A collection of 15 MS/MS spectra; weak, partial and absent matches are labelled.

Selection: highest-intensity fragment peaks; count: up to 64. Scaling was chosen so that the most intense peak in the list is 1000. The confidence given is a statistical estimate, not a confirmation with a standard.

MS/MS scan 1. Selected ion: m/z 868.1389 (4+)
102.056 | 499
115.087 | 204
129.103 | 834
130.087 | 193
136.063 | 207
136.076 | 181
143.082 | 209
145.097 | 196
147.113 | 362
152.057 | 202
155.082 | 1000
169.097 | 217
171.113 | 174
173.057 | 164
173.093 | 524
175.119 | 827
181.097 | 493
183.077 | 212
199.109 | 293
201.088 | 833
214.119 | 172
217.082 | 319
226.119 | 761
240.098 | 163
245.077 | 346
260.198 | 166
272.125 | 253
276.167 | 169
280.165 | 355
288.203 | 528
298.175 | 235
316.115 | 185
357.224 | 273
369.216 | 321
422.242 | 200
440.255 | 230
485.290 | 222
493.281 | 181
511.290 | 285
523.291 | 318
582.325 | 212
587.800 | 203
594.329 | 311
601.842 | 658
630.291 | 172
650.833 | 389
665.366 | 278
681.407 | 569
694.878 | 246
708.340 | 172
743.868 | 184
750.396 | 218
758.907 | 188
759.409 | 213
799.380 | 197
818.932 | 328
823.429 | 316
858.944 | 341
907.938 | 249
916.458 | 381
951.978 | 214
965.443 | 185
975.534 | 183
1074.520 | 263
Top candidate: ATAPTVAAAAEATDEADAEQADARPQS(ph)PVQS(ph)IR at M+1, probability 90%
Backbone bonds with an ion: 3 of 32
Residues the ladder does not order: A1-T2, A3-S31
Ion assignments: 175.119 y1+, 288.203 y2+, 173.093 b2+, 357.224 y3-H3PO4+, 485.290 y4-H3PO4+, 681.407 y6-H3PO4+, 650.833 y11-H3PO4++, 708.340 y12-H3PO4++, 743.868 y13-H3PO4++, 907.938 y16-H3PO4++, 965.443 y17-H3PO4++, 155.082 b2-H2O+, 226.119 b3-H2O+, 523.291 b6-H2O+, 594.329 b7-H2O+, 665.366 b8-H2O+, 145.097 a2+, 214.119 internal-AAA, 272.125 internal-AAE, 280.165 internal-PTV-H2O, 298.175 internal-PTV, 316.115 internal-DEA, 369.216 internal-APTV, 511.290 internal-PTVAAA, 102.056 imm E

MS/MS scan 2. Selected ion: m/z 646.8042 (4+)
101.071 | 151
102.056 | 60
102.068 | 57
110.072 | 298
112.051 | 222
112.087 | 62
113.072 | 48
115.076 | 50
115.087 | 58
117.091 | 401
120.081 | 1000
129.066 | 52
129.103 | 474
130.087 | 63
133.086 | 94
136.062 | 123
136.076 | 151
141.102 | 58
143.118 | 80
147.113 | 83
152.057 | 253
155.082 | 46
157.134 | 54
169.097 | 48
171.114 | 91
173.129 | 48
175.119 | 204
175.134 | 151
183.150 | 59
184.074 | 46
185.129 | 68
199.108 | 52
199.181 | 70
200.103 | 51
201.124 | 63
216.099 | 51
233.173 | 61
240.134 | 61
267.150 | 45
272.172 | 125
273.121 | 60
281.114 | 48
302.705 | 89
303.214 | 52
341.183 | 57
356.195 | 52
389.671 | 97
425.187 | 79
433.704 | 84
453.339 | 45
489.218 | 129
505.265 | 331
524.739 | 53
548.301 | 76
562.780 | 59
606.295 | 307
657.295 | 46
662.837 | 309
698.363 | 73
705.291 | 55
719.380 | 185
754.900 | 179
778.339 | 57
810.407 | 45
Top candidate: S(ph)ASKYGSDAQALLSDFFGTERPR at M+1, probability 50%; alternatively SAS(ph)KYGSDAQALLSDFFGTERPR at M+1, probability 25%; alternatively SASKYGS(ph)DAQALLSDFFGTERPR at M+1, probability 20%
Ion assignments, taking the likeliest candidate: 175.119 y1+, 272.172 y2+, 505.265 y8++, 562.780 y9++, 606.295 y10++, 662.837 y11++, 719.380 y12++, 754.900 y13++, 698.363 y6-NH3+, 810.407 y14-NH3++, 356.195 b4-H3PO4+, 778.339 b8-H3PO4+, 389.671 b8-H3PO4++, 425.187 b9-H3PO4++, 489.218 b10-H3PO4++, 524.739 b11-H3PO4++, 157.134 internal-AL-CO, 173.129 internal-LS-CO, 185.129 internal-AL, 200.103 internal-AQ, 201.124 internal-LS, 101.071 imm Q, 102.056 imm E, 112.087 imm R-NH3, 120.081 imm F, 136.076 imm Y

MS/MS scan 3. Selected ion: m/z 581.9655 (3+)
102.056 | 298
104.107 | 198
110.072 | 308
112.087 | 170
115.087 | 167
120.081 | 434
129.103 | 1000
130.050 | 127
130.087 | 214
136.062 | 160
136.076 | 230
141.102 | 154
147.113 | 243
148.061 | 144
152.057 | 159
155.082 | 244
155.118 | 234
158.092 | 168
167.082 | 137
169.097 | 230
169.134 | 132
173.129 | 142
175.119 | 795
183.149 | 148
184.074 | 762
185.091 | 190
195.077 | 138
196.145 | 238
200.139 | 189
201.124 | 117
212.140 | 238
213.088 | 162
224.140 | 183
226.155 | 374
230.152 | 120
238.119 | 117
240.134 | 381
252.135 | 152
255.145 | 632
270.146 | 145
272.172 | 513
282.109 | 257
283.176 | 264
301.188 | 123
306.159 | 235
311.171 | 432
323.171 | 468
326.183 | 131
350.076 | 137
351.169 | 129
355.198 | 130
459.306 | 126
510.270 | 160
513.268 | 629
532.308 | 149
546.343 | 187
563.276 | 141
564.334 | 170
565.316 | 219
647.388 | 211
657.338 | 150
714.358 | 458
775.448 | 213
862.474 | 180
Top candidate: KVSGVTAS(ph)ASGATSGVKR at M+1, probability 45%; alternatively KVSGVT(ph)ASASGATSGVKR at M+1, probability 20%; alternatively KVS(ph)GVTASASGATSGVKR at M+1, probability 10%; alternatively KVSGVTASAS(ph)GATSGVKR at M+1, probability 5%
Ion assignments, taking the likeliest candidate: 175.119 y1+, 459.306 y4+, 230.152 y4++, 546.343 y5+, 647.388 y6+, 775.448 y8+, 862.474 y9+, 158.092 y1-NH3+, 355.198 b4-NH3+, 112.087 imm R-NH3

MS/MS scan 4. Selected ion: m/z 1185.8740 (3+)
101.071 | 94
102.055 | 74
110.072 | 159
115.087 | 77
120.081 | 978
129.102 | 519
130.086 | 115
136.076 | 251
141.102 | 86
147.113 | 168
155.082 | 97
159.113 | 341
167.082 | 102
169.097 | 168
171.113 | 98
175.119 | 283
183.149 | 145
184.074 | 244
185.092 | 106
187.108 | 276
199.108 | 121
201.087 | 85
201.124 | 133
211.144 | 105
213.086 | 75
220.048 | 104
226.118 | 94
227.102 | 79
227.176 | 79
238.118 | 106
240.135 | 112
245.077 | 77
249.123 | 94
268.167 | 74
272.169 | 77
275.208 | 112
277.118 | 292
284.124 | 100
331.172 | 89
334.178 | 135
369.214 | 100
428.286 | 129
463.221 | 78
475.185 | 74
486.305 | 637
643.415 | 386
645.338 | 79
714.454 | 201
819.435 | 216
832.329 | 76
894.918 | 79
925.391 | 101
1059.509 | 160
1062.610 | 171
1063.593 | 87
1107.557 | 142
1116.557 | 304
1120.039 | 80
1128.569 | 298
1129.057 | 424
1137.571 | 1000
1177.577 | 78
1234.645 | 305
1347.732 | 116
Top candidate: SVFEES(ph)PPGGRSDYDDEFLLGDGYQAPTGLKK at M+1, probability 80%; alternatively SVFEESPPGGRS(ph)DYDDEFLLGDGYQAPTGLKK at M+1, probability 10%
Ion assignments, taking the likeliest candidate: 147.113 y1+, 275.208 y2+, 643.415 y6+, 714.454 y7+, 1234.645 y12+, 1347.732 y13+, 187.108 b2+, 334.178 b3+, 463.221 b4+, 129.102 y1-H2O+, 130.086 y1-NH3+, 428.286 y4-NH3+, 169.097 b2-H2O+, 925.391 b17-H3PO4++, 159.113 a2+, 369.214 internal-PTGL, 101.071 imm Q, 102.055 imm E, 120.081 imm F, 136.076 imm Y

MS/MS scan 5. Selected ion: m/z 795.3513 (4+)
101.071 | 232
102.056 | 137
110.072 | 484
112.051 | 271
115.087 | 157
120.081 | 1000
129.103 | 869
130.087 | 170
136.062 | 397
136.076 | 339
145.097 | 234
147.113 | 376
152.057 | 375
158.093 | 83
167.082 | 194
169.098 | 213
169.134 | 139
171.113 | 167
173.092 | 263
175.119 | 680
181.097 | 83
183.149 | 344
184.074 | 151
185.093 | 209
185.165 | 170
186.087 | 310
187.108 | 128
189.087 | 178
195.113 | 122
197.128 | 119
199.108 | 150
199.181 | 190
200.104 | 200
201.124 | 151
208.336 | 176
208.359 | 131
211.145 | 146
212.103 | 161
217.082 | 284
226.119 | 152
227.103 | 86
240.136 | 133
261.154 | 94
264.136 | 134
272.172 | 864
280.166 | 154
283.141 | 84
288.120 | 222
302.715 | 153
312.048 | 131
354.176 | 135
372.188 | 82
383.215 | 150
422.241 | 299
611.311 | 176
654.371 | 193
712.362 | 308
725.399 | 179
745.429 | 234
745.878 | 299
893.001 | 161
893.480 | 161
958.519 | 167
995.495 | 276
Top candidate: unknown

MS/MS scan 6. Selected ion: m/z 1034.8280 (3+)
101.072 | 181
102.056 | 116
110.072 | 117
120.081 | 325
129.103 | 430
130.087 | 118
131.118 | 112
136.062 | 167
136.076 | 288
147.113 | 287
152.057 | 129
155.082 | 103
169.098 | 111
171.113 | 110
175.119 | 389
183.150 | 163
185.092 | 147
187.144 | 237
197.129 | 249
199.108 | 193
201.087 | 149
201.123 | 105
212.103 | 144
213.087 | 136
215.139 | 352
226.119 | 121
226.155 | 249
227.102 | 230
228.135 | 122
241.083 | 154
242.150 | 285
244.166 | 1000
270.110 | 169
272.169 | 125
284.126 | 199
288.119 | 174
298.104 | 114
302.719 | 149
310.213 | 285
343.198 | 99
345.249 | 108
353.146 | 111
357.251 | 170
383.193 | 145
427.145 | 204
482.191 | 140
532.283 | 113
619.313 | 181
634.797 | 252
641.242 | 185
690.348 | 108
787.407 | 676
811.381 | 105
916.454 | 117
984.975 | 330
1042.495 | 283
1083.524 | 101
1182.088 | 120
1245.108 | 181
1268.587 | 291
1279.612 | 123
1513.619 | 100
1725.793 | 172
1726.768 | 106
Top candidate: LTLQPGIDHTAMATGLNPEGS(ph)EPASQQTR at M+2, probability 80%; alternatively LTLQPGIDHTAMATGLN(deam)PEGS(ph)EPASQQTR at M+1, probability 10%
Ion assignments, taking the likeliest candidate: 175.119 y1+, 532.283 y4+, 619.313 y5+, 690.348 y6+, 787.407 y7+, 916.454 y8+, 215.139 b2+, 1042.495 y10-H3PO4+, 1268.587 y12-H3PO4+, 634.797 y12-H3PO4++, 197.129 b2-H2O+, 310.213 b3-H2O+, 187.144 a2+, 284.126 internal-PEG, 343.198 internal-TLQ, 383.193 internal-PGID, 101.072 imm Q, 102.056 imm E, 110.072 imm H

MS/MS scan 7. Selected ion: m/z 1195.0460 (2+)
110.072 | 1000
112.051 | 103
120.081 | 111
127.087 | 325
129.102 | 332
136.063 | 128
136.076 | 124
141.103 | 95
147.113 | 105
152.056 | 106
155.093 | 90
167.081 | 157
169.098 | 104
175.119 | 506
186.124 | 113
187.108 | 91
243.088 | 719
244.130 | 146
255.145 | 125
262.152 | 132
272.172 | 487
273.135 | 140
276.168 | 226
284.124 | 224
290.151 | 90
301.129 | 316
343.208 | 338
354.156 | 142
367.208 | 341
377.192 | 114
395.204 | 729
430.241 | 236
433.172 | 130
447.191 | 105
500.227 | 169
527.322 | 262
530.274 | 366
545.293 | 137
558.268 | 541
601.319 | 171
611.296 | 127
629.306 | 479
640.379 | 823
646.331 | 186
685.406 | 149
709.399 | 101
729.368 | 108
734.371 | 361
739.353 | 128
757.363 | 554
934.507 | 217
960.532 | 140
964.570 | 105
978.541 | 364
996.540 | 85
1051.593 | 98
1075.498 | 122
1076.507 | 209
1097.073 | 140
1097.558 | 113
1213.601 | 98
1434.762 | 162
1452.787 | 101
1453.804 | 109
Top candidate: TGVHYAQPYLT(ph)PATS(ph)PLSAPR at M+2, probability 95%
Backbone bonds with an ion: 10 of 20
Residues the ladder does not order: T1-H4, P8-T11, P12-S15, P16-L17
Ion assignments: 175.119 y1+, 272.172 y2+, 343.208 y3+, 430.241 y4+, 640.379 y6+, 1076.507 y10+, 395.204 b4+, 558.268 b5+, 629.306 b6+, 757.363 b7+, 255.145 y2-NH3+, 709.399 y7-H3PO4+, 978.541 y10-H3PO4+, 377.192 b4-H2O+, 611.296 b6-H2O+, 739.353 b7-H2O+, 1213.601 b11-H3PO4+, 367.208 a4+, 530.274 a5+, 729.368 a7+, 141.103 internal-PA-CO, 169.098 internal-PA, 273.135 internal-HY-CO, 301.129 internal-HY, 500.227 internal-HYAQ, 110.072 imm H, 136.076 imm Y

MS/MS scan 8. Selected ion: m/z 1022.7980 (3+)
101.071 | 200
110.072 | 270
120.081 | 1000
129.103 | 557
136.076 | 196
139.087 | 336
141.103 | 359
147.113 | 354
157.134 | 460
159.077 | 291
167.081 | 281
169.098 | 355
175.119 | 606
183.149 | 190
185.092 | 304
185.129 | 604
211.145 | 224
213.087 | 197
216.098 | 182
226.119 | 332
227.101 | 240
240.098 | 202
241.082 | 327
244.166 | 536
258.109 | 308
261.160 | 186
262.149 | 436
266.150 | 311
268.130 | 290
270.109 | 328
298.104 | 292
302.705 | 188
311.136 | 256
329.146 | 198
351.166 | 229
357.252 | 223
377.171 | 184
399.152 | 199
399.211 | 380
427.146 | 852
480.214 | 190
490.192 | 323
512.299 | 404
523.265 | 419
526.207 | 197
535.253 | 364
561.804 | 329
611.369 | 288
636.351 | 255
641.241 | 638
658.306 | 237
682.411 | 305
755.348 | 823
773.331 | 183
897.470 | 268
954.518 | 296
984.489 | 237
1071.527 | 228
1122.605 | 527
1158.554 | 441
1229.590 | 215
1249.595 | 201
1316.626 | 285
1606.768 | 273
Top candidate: IASSTFPPAPGDHT(ph)PPYPELYQELDDK at M+1, probability 25%; alternatively IASST(ph)FPPAPGDHTPPYPELYQELDDK at M+1, probability 10%; alternatively IASS(ph)TFPPAPGDHTPPYPELYQELDDK at M+1, probability 10%; alternatively IAS(ph)STFPPAPGDHTPPYPELYQELDDK at M+1, probability 5%
Ion assignments, taking the likeliest candidate: 147.113 y1+, 377.171 y3+, 1249.595 y10+, 1606.768 y13+, 185.129 b2+, 129.103 y1-H2O+, 157.134 a2+, 244.166 a3+, 226.119 internal-APG, 266.150 internal-PPA, 270.109 internal-PGD, 535.253 internal-PPAPGD, 101.071 imm Q, 110.072 imm H, 120.081 imm F, 136.076 imm Y

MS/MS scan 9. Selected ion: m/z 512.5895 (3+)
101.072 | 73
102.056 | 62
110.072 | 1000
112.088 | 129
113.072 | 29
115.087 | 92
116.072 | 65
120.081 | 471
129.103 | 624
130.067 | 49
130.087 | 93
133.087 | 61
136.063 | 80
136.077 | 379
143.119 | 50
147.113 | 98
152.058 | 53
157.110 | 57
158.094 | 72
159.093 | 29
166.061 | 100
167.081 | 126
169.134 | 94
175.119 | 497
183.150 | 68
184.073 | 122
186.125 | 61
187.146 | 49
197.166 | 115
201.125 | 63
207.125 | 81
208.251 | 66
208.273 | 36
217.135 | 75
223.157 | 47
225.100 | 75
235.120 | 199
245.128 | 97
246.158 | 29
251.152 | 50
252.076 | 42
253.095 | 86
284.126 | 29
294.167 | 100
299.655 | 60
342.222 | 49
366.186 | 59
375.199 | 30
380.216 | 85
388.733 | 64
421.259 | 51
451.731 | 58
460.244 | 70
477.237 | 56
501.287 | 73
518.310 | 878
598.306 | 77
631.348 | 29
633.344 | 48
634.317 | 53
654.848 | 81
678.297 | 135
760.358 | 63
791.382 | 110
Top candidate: KIARS(ph)EHDPFVR at M+1, probability 99%
Backbone bonds with an ion: 4 of 11
Residues the ladder does not order: K1-H7, F10-V11
Ion assignments: 175.119 y1+, 421.259 y3+, 518.310 y4+, 633.344 y5+, 157.110 y1-H2O+, 158.094 y1-NH3+, 501.287 y4-NH3+, 598.306 y10-H3PO4++, 654.848 y11-H3PO4++, 460.244 b8-H3PO4++, 217.135 internal-PF-CO, 225.100 internal-HD-CO, 245.128 internal-PF, 253.095 internal-HD, 102.056 imm E, 110.072 imm H, 112.088 imm R-NH3, 120.081 imm F

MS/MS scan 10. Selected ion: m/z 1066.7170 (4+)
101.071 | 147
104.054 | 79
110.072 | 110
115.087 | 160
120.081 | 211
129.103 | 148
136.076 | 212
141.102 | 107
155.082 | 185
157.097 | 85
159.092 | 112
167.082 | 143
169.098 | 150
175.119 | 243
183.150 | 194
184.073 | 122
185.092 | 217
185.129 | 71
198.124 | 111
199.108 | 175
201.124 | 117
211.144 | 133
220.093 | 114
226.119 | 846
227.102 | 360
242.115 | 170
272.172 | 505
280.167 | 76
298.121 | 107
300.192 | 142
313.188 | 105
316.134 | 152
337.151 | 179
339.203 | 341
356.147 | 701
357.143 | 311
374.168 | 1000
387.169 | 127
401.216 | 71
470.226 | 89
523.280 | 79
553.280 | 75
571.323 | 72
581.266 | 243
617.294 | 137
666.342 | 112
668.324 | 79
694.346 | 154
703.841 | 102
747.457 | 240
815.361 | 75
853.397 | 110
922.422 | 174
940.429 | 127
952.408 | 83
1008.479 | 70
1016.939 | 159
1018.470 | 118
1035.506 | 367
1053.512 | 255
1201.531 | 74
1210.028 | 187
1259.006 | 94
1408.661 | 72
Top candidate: IMAQHSANSIPEEPQLPSMAPSLTYSESSEHS(ph)ESEEPR at M+1, probability 75%
Ion assignments: 175.119 y1+, 272.172 y2+, 401.216 y3+, 617.294 y5+, 1259.006 y22++, 952.408 y25+++, 668.324 b6+, 853.397 b8+, 940.429 b9+, 1053.512 b10+, 1408.661 b13+, 815.361 y7-H3PO4+, 1016.939 y18-H3PO4++, 1210.028 y22-H3PO4++, 922.422 b9-H2O+, 1035.506 b10-H2O+, 298.121 internal-PSM-H2O, 316.134 internal-PSM, 339.203 internal-PQL, 356.147 internal-PEE, 387.169 internal-PSMA, 694.346 internal-PEEPQL, 101.071 imm Q, 104.054 imm M, 110.072 imm H, 136.076 imm Y

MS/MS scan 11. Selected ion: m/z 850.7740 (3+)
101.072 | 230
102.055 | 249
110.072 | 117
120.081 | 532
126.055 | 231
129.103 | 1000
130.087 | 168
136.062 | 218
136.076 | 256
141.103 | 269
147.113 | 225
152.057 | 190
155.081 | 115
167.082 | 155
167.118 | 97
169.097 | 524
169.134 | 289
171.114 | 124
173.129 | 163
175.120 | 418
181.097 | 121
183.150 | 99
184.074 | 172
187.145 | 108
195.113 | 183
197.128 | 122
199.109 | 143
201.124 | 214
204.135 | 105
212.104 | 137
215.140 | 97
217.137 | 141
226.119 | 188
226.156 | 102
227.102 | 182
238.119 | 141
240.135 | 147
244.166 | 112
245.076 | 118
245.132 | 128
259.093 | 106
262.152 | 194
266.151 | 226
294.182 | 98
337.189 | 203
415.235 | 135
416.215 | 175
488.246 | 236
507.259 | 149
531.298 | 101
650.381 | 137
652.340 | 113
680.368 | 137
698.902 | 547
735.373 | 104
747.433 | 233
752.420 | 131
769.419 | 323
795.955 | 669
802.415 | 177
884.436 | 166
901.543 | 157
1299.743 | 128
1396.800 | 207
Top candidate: LSSS(ph)PAPAPAPPPPTISPQKPYIR at M+1, probability 70%; alternatively LSS(ph)SPAPAPAPPPPTISPQKPYIR at M+1, probability 15%
Ion assignments, taking the likeliest candidate: 175.120 y1+, 901.543 y7+, 1299.743 y11+, 650.381 y11++, 1396.800 y12+, 698.902 y12++, 747.433 y13++, 795.955 y14++, 201.124 b2+, 531.298 y4-NH3+, 266.151 y4-NH3++, 173.129 a2+, 240.135 internal-APA, 337.189 internal-PAPA, 101.072 imm Q, 136.076 imm Y

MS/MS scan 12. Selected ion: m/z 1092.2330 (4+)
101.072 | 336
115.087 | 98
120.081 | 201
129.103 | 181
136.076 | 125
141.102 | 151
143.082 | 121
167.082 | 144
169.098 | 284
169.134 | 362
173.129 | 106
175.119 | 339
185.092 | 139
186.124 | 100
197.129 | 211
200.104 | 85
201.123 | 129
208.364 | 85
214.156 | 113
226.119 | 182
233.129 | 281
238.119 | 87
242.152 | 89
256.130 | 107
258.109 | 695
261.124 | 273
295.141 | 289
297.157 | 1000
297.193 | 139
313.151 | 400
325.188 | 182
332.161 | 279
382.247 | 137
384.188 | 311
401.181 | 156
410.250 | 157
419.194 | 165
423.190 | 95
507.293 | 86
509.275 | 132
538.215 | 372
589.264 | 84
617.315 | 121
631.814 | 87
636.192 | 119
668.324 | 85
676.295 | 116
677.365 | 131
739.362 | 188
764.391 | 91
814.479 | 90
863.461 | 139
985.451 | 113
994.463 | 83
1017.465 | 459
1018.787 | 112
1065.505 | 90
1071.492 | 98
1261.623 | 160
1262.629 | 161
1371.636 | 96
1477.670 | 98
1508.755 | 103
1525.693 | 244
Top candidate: unknown

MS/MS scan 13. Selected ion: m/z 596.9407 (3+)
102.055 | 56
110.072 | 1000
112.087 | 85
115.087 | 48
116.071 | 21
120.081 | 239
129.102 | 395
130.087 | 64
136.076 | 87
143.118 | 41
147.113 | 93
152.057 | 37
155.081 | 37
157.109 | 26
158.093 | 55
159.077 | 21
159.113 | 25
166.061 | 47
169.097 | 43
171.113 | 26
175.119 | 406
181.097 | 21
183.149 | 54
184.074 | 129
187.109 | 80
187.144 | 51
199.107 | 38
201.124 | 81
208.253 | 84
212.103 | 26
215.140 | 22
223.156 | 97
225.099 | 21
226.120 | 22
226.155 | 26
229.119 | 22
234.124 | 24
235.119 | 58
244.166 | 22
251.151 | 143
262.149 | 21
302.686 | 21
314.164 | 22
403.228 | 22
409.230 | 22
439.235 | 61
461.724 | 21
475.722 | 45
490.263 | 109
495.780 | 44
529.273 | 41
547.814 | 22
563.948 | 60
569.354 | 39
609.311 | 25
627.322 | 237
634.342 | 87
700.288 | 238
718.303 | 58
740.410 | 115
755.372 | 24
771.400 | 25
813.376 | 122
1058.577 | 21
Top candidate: RTEES(ph)DIHIHSIDR at M+1, probability 65%; alternatively RT(ph)EESDIHIHSIDR at M+1, probability 30%
Ion assignments, taking the likeliest candidate: 175.119 y1+, 403.228 y3+, 490.263 y4+, 627.322 y5+, 314.164 y5++, 740.410 y6+, 439.235 y7++, 495.780 y8++, 157.109 y1-H2O+, 158.093 y1-NH3+, 609.311 y5-H2O+, 700.288 b6-H3PO4+, 813.376 b7-H3PO4+, 475.722 b8-H3PO4++, 563.948 precursor-H3PO4+++, 201.124 internal-SI, 223.156 internal-IH-CO, 225.099 internal-HS, 229.119 internal-DI, 251.151 internal-IH, 102.055 imm E, 110.072 imm H, 112.087 imm R-NH3

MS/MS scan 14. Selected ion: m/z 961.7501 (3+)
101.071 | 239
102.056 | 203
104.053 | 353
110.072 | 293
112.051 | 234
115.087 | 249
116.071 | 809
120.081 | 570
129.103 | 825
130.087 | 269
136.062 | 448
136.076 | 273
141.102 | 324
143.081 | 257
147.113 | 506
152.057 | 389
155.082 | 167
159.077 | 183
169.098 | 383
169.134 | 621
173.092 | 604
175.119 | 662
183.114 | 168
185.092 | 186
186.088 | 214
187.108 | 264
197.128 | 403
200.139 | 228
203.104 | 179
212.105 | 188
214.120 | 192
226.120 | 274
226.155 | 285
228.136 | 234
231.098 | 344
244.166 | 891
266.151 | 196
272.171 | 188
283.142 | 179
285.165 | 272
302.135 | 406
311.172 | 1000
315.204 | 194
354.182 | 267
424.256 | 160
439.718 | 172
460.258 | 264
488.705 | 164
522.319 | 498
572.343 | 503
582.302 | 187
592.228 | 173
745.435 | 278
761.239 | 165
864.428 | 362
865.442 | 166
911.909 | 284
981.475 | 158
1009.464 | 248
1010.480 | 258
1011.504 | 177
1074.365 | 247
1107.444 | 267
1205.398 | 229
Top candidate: RQS(ph)S(ph)AAGQAGMPVNLSGTGLTS(ph)PKAEK, probability 70%; alternatively RQS(ph)S(ph)AAGQAGMPVNLSGTGLT(ph)SPKAEK, probability 10%; alternatively RQS(ph)S(ph)AAGQAGMPVNLS(ph)GTGLTSPKAEK, probability 5%
Ion assignments, taking the likeliest candidate: 147.113 y1+, 572.343 y5+, 1010.480 y9+, 285.165 b2+, 761.239 b6+, 1074.365 b10+, 1205.398 b11+, 129.103 y1-H2O+, 130.087 y1-NH3+, 354.182 b3-H3PO4+, 592.228 b5-H3PO4+, 488.705 b10-H3PO4++, 1107.444 b11-H3PO4+, 101.071 imm Q, 104.053 imm M

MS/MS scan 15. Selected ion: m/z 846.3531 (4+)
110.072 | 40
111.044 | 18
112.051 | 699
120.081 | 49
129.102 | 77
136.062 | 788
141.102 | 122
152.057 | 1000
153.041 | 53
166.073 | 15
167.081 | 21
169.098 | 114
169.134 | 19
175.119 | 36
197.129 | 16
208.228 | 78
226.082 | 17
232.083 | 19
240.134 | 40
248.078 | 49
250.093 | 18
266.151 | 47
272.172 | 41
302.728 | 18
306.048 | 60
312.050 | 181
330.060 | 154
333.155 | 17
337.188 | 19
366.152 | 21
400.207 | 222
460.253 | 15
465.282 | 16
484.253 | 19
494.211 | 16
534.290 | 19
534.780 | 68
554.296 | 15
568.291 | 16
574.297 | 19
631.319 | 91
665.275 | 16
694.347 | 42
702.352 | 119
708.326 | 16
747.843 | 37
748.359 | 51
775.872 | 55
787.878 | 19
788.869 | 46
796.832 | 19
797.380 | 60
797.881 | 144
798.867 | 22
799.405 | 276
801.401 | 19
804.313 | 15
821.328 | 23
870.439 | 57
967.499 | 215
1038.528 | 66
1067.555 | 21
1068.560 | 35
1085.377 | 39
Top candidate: NNHQNGSS(ph)PS(ph)PPSSNTSKS(ph)PVAPAPAGNSTPR, probability 25%; alternatively NNHQNGS(ph)SPS(ph)PPSSNTSKS(ph)PVAPAPAGNSTPR, probability 5%; alternatively NNHQNGSS(ph)PS(ph)PPSSNTS(ph)KSPVAPAPAGNSTPR, probability 5%
Ion assignments, taking the likeliest candidate: 175.119 y1+, 272.172 y2+, 460.253 y4+, 574.297 y5+, 631.319 y6+, 702.352 y7+, 799.405 y8+, 400.207 y8++, 870.439 y9+, 967.499 y10+, 484.253 y10++, 1038.528 y11+, 366.152 b3+, 494.211 b4+, 665.275 b6+, 821.328 b8-H3PO4+, 1085.377 b10-H3PO4+, 240.134 internal-APA, 266.151 internal-PAP, 337.188 internal-APAP, 110.072 imm H

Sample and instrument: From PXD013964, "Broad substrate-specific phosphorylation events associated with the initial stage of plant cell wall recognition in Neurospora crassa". The biological material was derived from Neurospora crassa. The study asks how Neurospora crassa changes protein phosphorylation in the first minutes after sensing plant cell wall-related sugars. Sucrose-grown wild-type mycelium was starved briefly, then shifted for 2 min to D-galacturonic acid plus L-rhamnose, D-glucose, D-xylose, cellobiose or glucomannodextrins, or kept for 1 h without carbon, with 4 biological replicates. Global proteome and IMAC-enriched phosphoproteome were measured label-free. Protein cleavage by trypsin. For these measurements the instrument was Q Exactive.